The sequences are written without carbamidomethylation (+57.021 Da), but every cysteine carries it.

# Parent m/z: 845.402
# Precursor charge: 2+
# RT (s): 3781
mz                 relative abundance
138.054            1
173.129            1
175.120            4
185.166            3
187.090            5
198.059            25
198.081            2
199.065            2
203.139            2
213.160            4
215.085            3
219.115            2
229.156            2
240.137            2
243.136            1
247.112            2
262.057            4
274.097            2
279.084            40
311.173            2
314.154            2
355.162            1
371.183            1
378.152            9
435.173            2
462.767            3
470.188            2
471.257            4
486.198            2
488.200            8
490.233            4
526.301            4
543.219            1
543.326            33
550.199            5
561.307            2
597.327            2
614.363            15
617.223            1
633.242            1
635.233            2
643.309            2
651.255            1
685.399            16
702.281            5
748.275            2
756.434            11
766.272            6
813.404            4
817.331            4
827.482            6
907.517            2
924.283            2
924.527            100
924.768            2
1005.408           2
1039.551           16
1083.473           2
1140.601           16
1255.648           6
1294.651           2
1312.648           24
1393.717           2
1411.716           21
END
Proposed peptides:
#1 MM[Oxidation]VGDTDPAAAAPGTIR	0.80
#2 M[Oxidation]MVGDTDPAAAAPGTIR	0.20
Source protein: Nucleoside diphosphate kinase (nme4, A0AB40E4T4); Position in protein: 129-145; Taxon: Danio rerio; Neutral mass: 1688.789 Da
Ion assignments under the best match: y10 at 924.527 | b2 at 279.084 | y5 at 543.326 | y14 at 1312.648 | y15 at 1411.716 | y12 at 1140.601 | y7 at 685.399 | y11 at 1039.551 | y6 at 614.363 | y8 at 756.434 | b3 at 378.152 | y9 at 827.482 | b7 at 766.272 | b7-64 at 702.281 | b5 at 550.199 | p-64^2+ at 813.404 | y1 at 175.120 | y5-17 at 526.301 | b2-64 at 215.085 | y10^2+ at 462.767 | b5-64 at 486.198 | b4 at 435.173 | int M[Oxidation]V at 247.112 | b10 at 1005.408 | y14-18 at 1294.651 | b3-64 at 314.154 | int M[Oxidation]V-28 at 219.115 | y15-18 at 1393.717 | b12-64 at 1083.473 | int PAAA at 311.173 | b6-18 at 633.242 | int DPAA at 355.162

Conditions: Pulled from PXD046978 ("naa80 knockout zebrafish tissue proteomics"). Organism of origin: Danio rerio. Tissue lysis in NP-40 buffer, reduction/alkylation, protein aggregation capture on magnetic beads, trypsin/LysC digestion, C18 desalting; nanoLC 50 cm C18, 195 min gradient, Orbitrap Exploris 480 DDA Top15 HCD. Recorded for this sample: material: gut; genotype: wild type. Protease: trypsin. Precursors were fragmented using HCD; instrument: Orbitrap Exploris 480.